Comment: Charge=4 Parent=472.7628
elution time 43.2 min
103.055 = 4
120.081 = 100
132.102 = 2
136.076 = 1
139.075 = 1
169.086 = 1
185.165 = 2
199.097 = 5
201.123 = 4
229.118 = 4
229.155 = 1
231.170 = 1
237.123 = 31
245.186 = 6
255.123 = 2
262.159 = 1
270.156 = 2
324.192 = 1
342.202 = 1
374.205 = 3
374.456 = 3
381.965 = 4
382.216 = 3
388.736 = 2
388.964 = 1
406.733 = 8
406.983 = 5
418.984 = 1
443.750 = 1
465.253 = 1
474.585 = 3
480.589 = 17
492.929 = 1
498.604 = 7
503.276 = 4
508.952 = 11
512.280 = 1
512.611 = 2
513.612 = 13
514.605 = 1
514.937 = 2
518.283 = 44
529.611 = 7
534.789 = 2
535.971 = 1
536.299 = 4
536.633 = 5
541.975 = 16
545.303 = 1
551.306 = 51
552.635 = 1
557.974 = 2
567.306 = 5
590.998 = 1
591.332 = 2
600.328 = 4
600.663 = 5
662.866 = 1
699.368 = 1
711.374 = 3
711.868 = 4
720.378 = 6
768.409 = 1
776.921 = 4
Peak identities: 237.123 is y2 +FA; 270.156 is b2 +[Acetyl]-AR; 262.159 is b4++ +PR; 388.736 is b6++ +PR; 534.789 is b8++ +EY; 662.866 is b11++ +KAG; 720.378 is b12++ +D; 480.589 is b12+++; 776.921 is b13++ +L; 518.283 is b13+++; 551.306 is b14+++ +V; 600.328 is b15+++ +F; 711.374 is b12-H2O++; 711.868 is b12-NH3++; 768.409 is b13-NH3++; 201.123 is int DL-CO; 229.118 is int DL; 120.081 is Imm-F; 136.076 is Imm-Y; 600.663 is b15+++ iso1
Candidates:
#1 [Acetyl]-ARPRPREYKAGDLVFA: 99%
Elemental formula: C85H134N26O23 | Calculated mass: 1887.0115 Da | Error: +5.6 ppm | Matched intensity: 65% | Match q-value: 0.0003 | Protein: Hepatoma-derived growth factor-related protein 3 (Hdgfl3, Q9JMG7)

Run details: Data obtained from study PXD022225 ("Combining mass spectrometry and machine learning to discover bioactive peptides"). The biological source of the sample is Mus musculus. The peptides went into the measurement without being digested by a protease. Tandem mass spectra were obtained by HCD.